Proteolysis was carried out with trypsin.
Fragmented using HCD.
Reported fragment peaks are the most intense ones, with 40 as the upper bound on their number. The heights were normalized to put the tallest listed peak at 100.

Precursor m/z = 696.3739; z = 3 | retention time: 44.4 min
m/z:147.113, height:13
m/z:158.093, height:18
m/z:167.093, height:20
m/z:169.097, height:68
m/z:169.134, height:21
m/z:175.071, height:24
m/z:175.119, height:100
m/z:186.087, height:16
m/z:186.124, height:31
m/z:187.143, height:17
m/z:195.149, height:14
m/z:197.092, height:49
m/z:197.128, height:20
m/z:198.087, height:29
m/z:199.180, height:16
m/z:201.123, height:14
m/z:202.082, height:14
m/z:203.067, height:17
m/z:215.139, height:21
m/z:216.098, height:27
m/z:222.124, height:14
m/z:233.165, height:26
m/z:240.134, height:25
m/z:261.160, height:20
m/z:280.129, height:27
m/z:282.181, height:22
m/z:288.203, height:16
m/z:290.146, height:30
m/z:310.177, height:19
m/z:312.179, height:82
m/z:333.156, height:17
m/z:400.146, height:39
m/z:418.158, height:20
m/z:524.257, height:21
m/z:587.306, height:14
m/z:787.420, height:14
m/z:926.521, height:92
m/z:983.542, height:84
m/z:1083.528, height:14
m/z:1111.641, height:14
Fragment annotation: none made
Best hit: unknown
Neutral mass: 2086.100 Da